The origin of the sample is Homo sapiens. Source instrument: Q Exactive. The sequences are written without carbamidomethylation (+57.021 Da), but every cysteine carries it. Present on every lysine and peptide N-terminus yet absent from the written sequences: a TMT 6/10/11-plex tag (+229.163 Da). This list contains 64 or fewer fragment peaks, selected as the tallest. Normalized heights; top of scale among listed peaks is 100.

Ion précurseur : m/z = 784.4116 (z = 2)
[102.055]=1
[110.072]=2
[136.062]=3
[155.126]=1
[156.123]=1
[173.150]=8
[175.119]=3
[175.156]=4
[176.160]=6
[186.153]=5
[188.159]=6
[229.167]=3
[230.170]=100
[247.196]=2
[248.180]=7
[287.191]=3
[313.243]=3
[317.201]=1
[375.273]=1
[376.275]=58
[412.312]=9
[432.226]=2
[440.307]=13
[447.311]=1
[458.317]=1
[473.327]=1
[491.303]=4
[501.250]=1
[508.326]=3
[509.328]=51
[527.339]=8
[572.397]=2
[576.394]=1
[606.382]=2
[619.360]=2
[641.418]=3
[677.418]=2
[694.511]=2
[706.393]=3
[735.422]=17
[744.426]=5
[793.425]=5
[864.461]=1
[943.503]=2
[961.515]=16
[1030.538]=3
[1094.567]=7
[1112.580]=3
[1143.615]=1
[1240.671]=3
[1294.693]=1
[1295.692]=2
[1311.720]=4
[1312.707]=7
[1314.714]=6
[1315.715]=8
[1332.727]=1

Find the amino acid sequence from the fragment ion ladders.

For the precursor at m/z 784.4116 in charge state 2+, the neutral mass is 1566.809 Da.

Take water plus a proton (19.018) as the start and read the y series from the C-terminus:
y1 376.275: +357.257 = K(+229.16)
y2 491.303: +115.028 = D
y3 619.360: +128.057 = Q
y4 706.393: +87.033 = S
y5 793.425: +87.032 = S
y6 864.461: +71.036 = A
y7 961.515: +97.054 = P
Whole peptide (MH+) minus the last y ion: 606.30 = an unresolved gap

So far the sequence reads [606.30 Da]PASSQDK, with masses in place of the unread parts.

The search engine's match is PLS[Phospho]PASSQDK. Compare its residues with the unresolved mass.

606.30 Da is [TMT6plex]-PLS[Phospho], whose residues add up to 606.298.
Calculated mass 1566.806 Da; observed 1566.809 Da.

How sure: 99%
What each peak is: 230.170: cleaved tag, 376.275: y1+, 412.312: a2+, 440.307: b2+, 491.303: y2+, 509.328: b3-H3PO4+, 606.382: b4-H3PO4+, 619.360: y3+, 677.418: b5-H3PO4+, 706.393: y4+, 735.422: p-H3PO4++, 793.425: y5+, 864.461: y6+, 943.503: y7-H2O+, 961.515: y7+, 1030.538: y8-H3PO4+, 1094.567: b9-H3PO4+, 1143.615: y9-H3PO4+